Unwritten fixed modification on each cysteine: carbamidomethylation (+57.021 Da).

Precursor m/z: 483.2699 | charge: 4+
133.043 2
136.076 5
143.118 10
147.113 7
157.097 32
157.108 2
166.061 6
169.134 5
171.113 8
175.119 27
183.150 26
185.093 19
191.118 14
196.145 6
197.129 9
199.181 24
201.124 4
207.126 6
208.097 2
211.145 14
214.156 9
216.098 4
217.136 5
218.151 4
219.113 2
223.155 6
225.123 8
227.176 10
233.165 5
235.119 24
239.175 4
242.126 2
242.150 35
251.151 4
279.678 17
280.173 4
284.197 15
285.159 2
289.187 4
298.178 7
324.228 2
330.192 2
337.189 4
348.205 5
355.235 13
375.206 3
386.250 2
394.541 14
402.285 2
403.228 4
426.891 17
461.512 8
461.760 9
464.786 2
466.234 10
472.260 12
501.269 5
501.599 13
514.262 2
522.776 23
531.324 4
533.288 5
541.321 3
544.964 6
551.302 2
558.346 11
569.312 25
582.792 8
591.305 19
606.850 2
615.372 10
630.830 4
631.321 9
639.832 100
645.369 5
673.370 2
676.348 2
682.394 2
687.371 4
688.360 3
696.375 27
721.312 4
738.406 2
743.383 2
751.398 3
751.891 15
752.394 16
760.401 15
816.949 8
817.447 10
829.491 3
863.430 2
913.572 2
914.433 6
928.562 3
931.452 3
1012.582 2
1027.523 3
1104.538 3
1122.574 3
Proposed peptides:
#1 SPLLQLPHIEEDNLRR (99%)
Mods: none | Formula: C84H140N26O26 | Theoretical neutral mass: 1929.0432 Da | Error: +3.8 ppm | Cleavages seen: 12 of 15 | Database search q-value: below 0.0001 | Residues the ladder does not order: N13-R15
What each peak is: 639.83 = y10++; 242.15 = internal LQ; 157.10 = a2+; 175.12 = y1+; 696.38 = y11++; 183.15 = internal PL-CO; 199.18 = internal LL-CO; 235.12 = internal PH; 522.78 = y8++; 591.31 = y9++; 185.09 = b2+; 426.89 = y10+++; 279.68 = y4++; 752.39 = y12-NH3++ iso1; 760.40 = y12++; 751.89 = y12-NH3++; 211.15 = internal PL; 394.54 = y9+++; 355.24 = internal LLQ; 558.35 = y4+; 227.18 = internal LL; 817.45 = y13++ iso1; 466.23 = y7++; 214.16 = internal LQ-CO; 461.76 = y15++++ iso1; 631.32 = y10-NH3++; 461.51 = y15++++; 816.95 = y13++; 582.79 = y9-NH3++; 298.18 = b3+; 223.16 = internal HI-CO; 544.96 = y13+++; 207.13 = internal PH-CO; 914.43 = y7-NH3+; 348.21 = internal LPH; 721.31 = internal PHIEED; 251.15 = internal HI; 687.37 = y11-H2O++; 630.83 = y10-H2O++; 337.19 = y5++; 931.45 = y7+; 541.32 = y4-NH3+; 751.40 = y12-H2O++; 1027.52 = y8-NH3+; 324.23 = internal PLL; 673.37 = y5+; 157.11 = y1-H2O+; 514.26 = y8-NH3++

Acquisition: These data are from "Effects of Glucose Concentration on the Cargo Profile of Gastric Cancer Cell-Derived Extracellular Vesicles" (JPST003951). The sample comes from Mus musculus. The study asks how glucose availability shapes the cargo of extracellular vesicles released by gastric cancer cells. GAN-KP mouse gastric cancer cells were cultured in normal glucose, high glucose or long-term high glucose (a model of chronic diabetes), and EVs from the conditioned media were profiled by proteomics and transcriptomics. EVs isolated from conditioned media of GAN-KP cells; proteins analysed by LC-MS/MS on a Q Exactive and searched against SwissProt Mus musculus. Experimental condition: strain: GAN-KP gastric cancer cells; material: extracellular vesicles from conditioned medium. Proteolytic enzyme: trypsin. Note that the instrument was Q Exactive.